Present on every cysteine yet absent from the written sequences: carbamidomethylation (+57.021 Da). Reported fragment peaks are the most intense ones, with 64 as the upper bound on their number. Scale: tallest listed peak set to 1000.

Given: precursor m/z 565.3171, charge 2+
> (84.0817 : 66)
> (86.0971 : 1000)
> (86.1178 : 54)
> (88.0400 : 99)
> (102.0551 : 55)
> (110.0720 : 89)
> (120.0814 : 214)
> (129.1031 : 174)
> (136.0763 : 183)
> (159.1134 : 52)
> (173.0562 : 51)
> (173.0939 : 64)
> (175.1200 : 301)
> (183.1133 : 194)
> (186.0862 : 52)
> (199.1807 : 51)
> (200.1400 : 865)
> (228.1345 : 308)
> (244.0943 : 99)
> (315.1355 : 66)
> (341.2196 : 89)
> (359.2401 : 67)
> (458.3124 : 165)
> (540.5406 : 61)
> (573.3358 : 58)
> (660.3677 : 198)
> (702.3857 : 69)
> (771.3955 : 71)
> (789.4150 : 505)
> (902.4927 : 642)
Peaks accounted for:
y1	175.1200
y4	458.3124
y5	573.3358
y6	660.3677
y7	789.4150
y8	902.4927
b2	228.1345
b3	341.2196
y7-H2O	771.3955
a2	200.1400
L/I immonium	86.0971
D immonium	88.0400
E immonium	102.0551
Likeliest peptide: NLLESDAVLR [99%]
PTMs: none
Chemical formula: C48H84N14O17
Precursor mass error: +5.1 ppm
Explained intensity: 73%
Cleavages seen: 6 of 9
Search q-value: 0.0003

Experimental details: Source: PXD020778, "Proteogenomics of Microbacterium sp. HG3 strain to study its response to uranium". The analysed material came from Microbacterium sp. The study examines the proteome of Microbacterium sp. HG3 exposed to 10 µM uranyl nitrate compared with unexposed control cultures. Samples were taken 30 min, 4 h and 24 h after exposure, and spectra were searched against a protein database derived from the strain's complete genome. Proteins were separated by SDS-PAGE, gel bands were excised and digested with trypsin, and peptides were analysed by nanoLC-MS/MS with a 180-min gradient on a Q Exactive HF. Conditions of this sample: strain: HG3. Digestion was done with trypsin. Instrument of acquisition: Q Exactive HF.